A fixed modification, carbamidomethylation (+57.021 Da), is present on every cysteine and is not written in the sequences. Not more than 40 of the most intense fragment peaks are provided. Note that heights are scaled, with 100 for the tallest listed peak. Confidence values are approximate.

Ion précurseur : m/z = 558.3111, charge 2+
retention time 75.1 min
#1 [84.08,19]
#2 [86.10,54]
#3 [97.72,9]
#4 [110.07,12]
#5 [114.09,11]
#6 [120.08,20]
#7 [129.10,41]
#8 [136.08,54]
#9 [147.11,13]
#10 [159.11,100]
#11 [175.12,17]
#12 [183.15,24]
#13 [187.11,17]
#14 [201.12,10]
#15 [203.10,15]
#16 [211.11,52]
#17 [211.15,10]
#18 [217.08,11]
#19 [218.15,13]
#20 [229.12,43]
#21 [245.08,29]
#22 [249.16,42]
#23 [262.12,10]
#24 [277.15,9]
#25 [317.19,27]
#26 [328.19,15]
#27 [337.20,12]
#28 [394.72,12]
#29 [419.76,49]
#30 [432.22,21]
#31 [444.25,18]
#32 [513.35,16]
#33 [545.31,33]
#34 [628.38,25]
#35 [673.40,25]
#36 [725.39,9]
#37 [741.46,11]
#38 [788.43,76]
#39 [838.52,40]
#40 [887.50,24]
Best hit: (ac)-SVVDKLDAAR - confident
PTMs: acetylation on the N-terminus
Chemical formula: C47H82N14O17
Mass error: +8.4 ppm
Share of listed intensity explained: 45%
Backbone bonds with an ion: 7 of 9
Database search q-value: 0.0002
From protein: ENTH domain-containing protein (NEMVEDRAFT_v1g129318, A7SS14)
Organism: Nematostella vectensis
Observed mass: 1114.608 Da
Stretches of unproven order: S1-V2
Labelled peaks:
* 84.08 = imm(K-17)
* 86.10 = imm(L/I)
* 175.12 = y1
* 201.12 = a2
* 211.11 = b2-18
* 229.12 = b2
* 277.15 = b5-18^2+
* 317.19 = y3
* 328.19 = b3
* 337.20 = y6^2+
* 394.72 = y7^2+
* 432.22 = y4
* 444.25 = y8^2+
* 545.31 = y5
* 673.40 = y6
* 788.43 = y7
* 887.50 = y8

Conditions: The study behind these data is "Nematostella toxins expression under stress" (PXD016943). The sample material stems from Nematostella vectensis. Sample conditions: material: whole polyps (3 females pooled); strain: North Carolina population; treatment: control (20 °C, normal conditions). Enzymatic digestion was performed using trypsin. Fragmentation by HCD; spectra measured on Q Exactive.